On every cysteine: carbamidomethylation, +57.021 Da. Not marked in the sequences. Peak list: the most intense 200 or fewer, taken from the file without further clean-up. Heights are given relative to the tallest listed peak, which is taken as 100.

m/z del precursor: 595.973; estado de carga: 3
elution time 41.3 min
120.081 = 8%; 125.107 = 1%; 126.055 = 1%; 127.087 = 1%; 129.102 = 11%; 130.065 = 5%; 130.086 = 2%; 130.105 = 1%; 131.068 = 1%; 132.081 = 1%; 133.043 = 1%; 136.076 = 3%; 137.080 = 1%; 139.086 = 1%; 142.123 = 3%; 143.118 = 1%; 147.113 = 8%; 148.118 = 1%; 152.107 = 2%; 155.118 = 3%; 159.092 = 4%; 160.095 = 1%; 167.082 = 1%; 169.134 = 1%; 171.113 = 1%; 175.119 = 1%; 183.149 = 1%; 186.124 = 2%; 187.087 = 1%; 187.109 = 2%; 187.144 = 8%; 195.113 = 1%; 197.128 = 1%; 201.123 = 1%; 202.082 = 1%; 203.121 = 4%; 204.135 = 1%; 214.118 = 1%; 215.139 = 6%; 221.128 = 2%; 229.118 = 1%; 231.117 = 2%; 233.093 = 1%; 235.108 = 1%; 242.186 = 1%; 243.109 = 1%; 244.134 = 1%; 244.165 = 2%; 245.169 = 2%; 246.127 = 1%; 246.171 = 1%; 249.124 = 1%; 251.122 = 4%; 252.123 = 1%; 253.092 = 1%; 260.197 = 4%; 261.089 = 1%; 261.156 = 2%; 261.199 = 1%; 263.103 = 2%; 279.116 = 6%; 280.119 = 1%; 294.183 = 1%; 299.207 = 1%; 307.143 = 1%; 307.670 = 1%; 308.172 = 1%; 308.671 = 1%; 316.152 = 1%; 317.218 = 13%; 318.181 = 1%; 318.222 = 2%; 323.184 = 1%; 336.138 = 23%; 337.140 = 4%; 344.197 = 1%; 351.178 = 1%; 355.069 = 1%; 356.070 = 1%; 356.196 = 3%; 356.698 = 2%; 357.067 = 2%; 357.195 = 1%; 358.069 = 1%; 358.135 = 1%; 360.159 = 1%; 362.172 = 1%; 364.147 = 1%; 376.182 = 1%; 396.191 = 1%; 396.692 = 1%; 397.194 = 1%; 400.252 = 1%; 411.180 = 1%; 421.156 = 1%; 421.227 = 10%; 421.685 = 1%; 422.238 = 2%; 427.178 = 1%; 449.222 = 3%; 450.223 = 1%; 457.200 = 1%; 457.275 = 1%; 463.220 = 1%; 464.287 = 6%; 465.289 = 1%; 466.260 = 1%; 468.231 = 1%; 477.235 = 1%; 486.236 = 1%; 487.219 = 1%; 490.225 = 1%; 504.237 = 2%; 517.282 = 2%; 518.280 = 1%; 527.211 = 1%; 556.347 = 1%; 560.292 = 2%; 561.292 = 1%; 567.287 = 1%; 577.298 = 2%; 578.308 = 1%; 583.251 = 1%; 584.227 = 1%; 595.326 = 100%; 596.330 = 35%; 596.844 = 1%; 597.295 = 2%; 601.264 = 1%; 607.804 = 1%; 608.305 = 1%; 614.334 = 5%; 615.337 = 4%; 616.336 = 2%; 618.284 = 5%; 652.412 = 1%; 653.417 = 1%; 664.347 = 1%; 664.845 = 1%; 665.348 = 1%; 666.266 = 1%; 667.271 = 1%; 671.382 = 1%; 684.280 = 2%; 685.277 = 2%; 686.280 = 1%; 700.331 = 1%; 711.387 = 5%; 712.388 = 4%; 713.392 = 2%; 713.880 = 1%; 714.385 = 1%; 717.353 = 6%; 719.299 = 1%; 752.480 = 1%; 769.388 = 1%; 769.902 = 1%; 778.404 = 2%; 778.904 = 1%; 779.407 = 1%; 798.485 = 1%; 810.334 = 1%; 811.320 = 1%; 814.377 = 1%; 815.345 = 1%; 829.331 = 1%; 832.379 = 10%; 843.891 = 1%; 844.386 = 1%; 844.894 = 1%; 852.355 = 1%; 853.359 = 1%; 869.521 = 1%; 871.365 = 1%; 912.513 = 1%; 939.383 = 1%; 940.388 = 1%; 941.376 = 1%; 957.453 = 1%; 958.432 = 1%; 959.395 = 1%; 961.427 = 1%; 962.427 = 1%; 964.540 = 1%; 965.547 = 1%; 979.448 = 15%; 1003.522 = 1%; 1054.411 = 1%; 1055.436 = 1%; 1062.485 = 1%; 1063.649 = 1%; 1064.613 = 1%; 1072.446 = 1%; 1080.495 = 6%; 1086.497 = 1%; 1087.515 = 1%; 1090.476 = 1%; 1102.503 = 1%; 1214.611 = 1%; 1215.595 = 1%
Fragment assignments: 129.102: y1-H2O, 130.086: y1-NH3, 130.105: y1-H2O+i, 147.113: y1, 148.118: y1+i, 152.107: y3^2, 186.124: y2-H2O, 187.109: y2-NH3, 203.121: a2, 204.135: y2, 231.117: b2, 360.159: b3, 400.252: y4, 457.275: y5, 556.347: y6, 607.804: y12^2, 608.305: y12^2+i, 664.347: y13^2, 664.845: y13^2+i, 665.348: y13^2+2i, 671.382: y7, 713.880: y14^2, 714.385: y14^2+i, 769.388: y15-H2O^2, 769.902: y15-NH3^2, 778.404: y15^2, 778.904: y15^2+i, 779.407: y15^2+2i, 957.453: y10, 1086.497: y11, 1214.611: y12
Interpretation: VMEVIKEGNDDVGPVGK (fairly confident)
Theoretical neutral mass: 1784.8978 Da | Explained intensity: 11% | Bond coverage: 13 of 16 | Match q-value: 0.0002
Probably mixed in: CLHDGTWSNPPPLCK [z=3] - 307.143: y2, 411.180: b3, 517.282: y4, 614.334: y5, 684.280: b6, 711.387: y6

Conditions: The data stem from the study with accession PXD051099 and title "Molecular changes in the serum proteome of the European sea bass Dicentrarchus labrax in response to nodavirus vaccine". The sample was taken from Dicentrarchus labrax. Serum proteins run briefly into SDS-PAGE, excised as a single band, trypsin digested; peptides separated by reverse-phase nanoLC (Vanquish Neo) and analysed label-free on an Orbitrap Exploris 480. Sample conditions: material: blood serum. Peptides were produced with trypsin as the protease. What were the spectra measured on? Orbitrap Exploris 480.